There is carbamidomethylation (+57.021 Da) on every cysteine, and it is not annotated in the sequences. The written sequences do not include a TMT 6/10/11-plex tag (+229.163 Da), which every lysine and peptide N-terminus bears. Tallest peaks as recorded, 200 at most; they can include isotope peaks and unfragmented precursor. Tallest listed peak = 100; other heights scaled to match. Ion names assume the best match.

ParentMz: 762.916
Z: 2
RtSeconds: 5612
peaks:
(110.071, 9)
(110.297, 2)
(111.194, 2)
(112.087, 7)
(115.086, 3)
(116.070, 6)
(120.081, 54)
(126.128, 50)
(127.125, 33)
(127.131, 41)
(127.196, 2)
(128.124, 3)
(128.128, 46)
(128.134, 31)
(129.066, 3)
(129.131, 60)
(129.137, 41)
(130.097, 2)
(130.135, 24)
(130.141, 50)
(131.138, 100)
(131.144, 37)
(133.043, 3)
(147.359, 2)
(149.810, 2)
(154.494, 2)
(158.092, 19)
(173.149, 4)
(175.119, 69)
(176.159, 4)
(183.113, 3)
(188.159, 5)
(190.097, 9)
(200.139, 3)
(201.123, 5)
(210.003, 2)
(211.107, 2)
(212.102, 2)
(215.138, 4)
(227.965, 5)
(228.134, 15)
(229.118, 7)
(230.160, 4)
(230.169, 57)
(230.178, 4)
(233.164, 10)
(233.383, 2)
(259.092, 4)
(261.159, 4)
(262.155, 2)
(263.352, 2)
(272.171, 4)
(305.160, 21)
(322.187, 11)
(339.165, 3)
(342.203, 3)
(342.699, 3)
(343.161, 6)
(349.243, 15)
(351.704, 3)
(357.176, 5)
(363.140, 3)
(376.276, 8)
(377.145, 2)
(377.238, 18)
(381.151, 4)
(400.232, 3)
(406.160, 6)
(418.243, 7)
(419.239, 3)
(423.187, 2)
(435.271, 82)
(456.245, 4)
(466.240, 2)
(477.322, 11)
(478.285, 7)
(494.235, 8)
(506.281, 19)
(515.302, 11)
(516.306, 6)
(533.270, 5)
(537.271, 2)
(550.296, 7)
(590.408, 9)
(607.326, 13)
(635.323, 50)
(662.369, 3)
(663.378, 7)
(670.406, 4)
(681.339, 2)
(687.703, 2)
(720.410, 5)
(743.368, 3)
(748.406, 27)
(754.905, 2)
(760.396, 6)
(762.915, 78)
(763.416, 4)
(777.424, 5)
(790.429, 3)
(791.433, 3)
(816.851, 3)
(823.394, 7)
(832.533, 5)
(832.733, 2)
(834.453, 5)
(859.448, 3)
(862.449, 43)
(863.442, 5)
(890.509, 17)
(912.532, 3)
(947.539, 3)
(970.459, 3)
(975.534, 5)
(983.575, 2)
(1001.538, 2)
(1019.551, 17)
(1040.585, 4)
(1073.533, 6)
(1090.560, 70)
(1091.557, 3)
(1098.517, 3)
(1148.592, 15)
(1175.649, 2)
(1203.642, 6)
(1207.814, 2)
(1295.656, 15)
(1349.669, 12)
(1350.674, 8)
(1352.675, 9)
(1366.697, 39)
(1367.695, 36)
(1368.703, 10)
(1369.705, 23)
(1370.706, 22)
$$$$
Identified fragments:
m/z 175.119: y1 +R
m/z 322.187: y2 +F
m/z 435.271: y3 +L
m/z 550.296: y4 +D
m/z 663.378: y5 +L
m/z 777.424: y6 +N
m/z 890.509: y7 +L
m/z 1019.551: y8 +E
m/z 1148.592: y9 +E
m/z 377.238: b1 +F
m/z 506.281: b2 +E
m/z 635.323: b3 +E
m/z 748.406: b4 +L
m/z 862.449: b5 +N
m/z 975.534: b6 +L
m/z 1090.560: b7 +D
m/z 1203.642: b8 +L
m/z 158.092: y1-NH3
m/z 305.160: y2-NH3
m/z 418.243: y3-NH3
m/z 533.270: y4-NH3
m/z 760.396: y6-NH3
m/z 1001.538: y8-H2O
m/z 1073.533: b7-NH3
m/z 349.243: a1
m/z 478.285: a2
m/z 607.326: a3
m/z 720.410: a4
m/z 834.453: a5
m/z 947.539: a6
m/z 1175.649: a8
m/z 762.915: precursor^2
m/z 200.139: internal-LN-CO
m/z 201.123: internal-LD-CO
m/z 228.134: internal-LN
m/z 229.118: internal-LD
m/z 233.164: internal-LF-CO
m/z 259.092: internal-EE
m/z 261.159: internal-LF
m/z 339.165: internal-ELN-H2O
m/z 342.203: internal-LDL
m/z 343.161: internal-NLD
m/z 357.176: internal-ELN
m/z 456.245: internal-LNLD
m/z 112.087: R-NH3 immonium
m/z 120.081: F immonium
m/z 230.169: cleaved tag
m/z 126.128: reporter ion
m/z 127.125: reporter ion
m/z 127.131: reporter ion
m/z 128.124: reporter ion
m/z 128.128: reporter ion
m/z 128.134: reporter ion
m/z 129.131: reporter ion
m/z 129.137: reporter ion
m/z 130.135: reporter ion
m/z 130.141: reporter ion
m/z 131.138: reporter ion
m/z 131.144: reporter ion
m/z 763.416: precursor^2 M+1
m/z 1091.557: b7 M+1
Top hit: FEELNLDLFR
Reliability: almost certain, 99%
Competing matches: none close
Modifications: only the fixed ones
Elemental formula: C68[13C]4H110N15[15N]O20
Matched intensity: 77%
Backbone bonds with an ion: 9 of 9
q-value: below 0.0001
From protein: Endoplasmic reticulum chaperone BiP (Hsc70-3, P29844)
Residues: 327-336
Species: Drosophila melanogaster
Order not fixed by the main ion series: none

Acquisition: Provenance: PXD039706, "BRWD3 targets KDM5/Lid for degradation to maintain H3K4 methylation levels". The biological material was derived from Drosophila melanogaster. The sample: material: embryos; time: 18-24 h after egg laying; extract: anti-HA immunoprecipitation; mixed conditions: BRWD3-HA IP and Oregon-R control IP, 3 replicates each. The sample was digested using trypsin. The spectra come from Orbitrap Fusion, and fragmentation was by HCD.